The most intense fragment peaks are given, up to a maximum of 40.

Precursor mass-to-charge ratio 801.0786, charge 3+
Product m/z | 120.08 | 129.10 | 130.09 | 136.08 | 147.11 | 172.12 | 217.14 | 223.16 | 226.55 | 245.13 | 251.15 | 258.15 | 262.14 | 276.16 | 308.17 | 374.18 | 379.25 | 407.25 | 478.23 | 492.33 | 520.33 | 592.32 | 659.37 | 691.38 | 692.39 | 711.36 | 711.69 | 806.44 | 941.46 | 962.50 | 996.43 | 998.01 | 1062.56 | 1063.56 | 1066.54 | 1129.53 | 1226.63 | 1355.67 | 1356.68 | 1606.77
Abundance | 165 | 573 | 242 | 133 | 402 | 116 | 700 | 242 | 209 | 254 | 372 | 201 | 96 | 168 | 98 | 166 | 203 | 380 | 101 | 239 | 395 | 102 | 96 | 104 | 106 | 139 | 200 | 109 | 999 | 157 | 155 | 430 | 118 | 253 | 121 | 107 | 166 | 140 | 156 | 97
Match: VGIHLPEKFDRIPYEEAMEK
Probability: 90%
Formula: C109H169N27O32S | Organism: Fervidobacterium pennivorans | Residues whose order the peaks leave open: V1-I3, P6-I12, P13-E16, A17-M18
Peaks accounted for: y1 (147.11), y2 (276.16), y4 (478.23), y8 (996.43), y15^2+ (941.46), y17^2+ (1066.54), y17^3+ (711.36), b4 (407.25), b5 (520.33), b16^2+ (962.50), y1-NH3 (130.09), y2-H2O (258.15), a2 (129.10), a4 (379.25), a5 (492.33), internal IH-CO (223.16), internal IH (251.15), internal GIH (308.17), immonium F (120.08), immonium Y (136.08), y17^3+ 13C (711.69)
Probable second peptide in the scan: MIEYGTNVVC[Carbamidomethyl]VVSK (2+), giving b2 (245.13), b3 (374.18), y5 (592.32), y6 (691.38), y10 (1062.56)

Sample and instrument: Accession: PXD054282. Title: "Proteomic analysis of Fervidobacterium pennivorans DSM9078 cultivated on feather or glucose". Source organism: Fervidobacterium pennivorans DSM 9078. The study asks which enzymes the thermophilic anaerobe Fervidobacterium pennivorans DSM 9078 uses to degrade chicken feather keratin. Cells were grown with feather or glucose as the sole carbon source, and both the cellular proteome and the exoproteome were analysed by label-free shotgun proteomics. Recorded for this sample: strain: DSM 9078; genome: CP003260. The digest was prepared with trypsin. Acquired on Orbitrap Exploris 480.